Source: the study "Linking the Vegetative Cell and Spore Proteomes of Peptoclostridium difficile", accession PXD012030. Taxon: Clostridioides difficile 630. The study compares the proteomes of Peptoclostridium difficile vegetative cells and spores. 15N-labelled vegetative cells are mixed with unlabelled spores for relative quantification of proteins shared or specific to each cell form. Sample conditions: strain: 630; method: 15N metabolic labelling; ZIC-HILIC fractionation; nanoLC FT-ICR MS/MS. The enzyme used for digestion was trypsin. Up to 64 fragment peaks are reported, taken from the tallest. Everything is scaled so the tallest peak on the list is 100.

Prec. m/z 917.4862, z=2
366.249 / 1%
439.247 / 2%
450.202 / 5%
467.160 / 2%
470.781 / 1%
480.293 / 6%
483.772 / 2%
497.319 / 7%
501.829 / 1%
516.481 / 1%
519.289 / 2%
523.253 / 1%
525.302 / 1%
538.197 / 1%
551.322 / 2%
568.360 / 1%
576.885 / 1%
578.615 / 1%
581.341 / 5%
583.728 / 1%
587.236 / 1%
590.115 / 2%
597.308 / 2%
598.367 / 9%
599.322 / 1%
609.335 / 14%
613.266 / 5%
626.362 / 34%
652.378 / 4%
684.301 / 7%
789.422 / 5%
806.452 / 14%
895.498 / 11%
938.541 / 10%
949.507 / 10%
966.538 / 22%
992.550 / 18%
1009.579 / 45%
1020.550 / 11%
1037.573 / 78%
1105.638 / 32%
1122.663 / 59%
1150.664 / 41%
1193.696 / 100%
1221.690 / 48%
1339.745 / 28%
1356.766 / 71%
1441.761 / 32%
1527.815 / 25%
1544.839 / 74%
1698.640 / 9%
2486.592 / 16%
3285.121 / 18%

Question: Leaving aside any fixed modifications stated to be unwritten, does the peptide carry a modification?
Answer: No reportable modification.

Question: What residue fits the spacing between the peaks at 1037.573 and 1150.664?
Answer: The gap amounts to 113.091; the matching residue is leucine or isoleucine (L/I) at residue mass 113.084.

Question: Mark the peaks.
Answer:
b(3)-NH3: 366.249
b(8)-H2O 2+: 439.247
y(4): 450.202
int. YGMD: 467.160
b(4)-NH3: 480.293
b(9) 2+: 483.772
b(4): 497.319
b(10) 2+: 519.289
int. PTAAAL: 525.302
a(5): 598.367
b(5)-NH3: 609.335
y(5): 613.266
b(5): 626.362
y(6): 684.301
b(7)-H2O: 806.452
b(8): 895.498
a(9): 938.541
b(9)-NH3: 949.507
b(9): 966.538
a(10): 1009.579
b(10)-NH3: 1020.550
b(10): 1037.573
a(11): 1122.663
b(11): 1150.664
a(12): 1193.696
b(12): 1221.690

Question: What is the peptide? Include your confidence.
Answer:
1. RIINEPTAAALAYGMDK, 99%